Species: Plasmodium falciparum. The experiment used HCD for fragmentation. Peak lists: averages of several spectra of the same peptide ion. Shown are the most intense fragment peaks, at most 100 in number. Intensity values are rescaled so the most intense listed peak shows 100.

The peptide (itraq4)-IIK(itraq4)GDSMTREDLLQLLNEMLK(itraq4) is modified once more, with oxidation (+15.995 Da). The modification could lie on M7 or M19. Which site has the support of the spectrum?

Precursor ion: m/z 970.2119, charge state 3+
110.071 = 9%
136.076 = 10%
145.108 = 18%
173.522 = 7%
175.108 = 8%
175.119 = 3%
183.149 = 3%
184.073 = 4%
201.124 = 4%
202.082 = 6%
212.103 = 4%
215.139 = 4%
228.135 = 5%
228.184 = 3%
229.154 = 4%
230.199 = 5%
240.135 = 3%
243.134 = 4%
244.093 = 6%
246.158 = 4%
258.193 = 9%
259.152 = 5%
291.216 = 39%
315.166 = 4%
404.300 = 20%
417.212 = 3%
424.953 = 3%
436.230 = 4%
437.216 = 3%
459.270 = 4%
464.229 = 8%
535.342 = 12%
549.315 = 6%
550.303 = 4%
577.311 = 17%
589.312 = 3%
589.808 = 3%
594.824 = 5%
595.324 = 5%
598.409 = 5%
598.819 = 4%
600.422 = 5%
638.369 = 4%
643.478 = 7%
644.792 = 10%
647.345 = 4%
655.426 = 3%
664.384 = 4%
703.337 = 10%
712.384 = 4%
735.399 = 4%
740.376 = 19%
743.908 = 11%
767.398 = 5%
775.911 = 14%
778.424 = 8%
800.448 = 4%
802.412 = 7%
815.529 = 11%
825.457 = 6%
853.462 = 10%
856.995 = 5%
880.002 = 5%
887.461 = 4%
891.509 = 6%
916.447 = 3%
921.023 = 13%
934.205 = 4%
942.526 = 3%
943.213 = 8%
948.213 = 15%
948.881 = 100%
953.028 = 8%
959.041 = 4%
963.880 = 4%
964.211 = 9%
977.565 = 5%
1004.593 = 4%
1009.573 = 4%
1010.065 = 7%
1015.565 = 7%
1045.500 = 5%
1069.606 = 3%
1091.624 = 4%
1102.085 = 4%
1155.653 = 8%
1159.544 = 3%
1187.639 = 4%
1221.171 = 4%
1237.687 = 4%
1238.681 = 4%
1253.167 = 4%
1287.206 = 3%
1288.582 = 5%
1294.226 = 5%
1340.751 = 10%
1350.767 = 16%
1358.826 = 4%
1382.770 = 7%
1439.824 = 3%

The modified residue is M7: (itraq4)-IIK(itraq4)GDSM(ox)TREDLLQLLNEMLK(itraq4). The ions y3 at 535.342, b11²⁺ at 775.911 and y5 at 778.424 fit M7 and not M19.

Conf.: secure
Labelled peaks: tag ion (145.108); a1 (230.199); b1 (258.193); y1 (291.216); y2 (404.300); y3 (535.342); b3 (643.478); y4-NH3 (647.345); y4 (664.384); b11-NH3²⁺ (767.398); b11²⁺ (775.911); y5 (778.424); b5 (815.529); y13²⁺ (880.002); y6 (891.509); p-CH4SO³⁺ (948.881); b14²⁺ (953.028); p-H2O³⁺ (964.211); y7 (1004.593); b15²⁺ (1009.573); b15²⁺ isotope (1010.065); b18²⁺ (1187.639); b19²⁺ (1253.167); y10 (1358.826)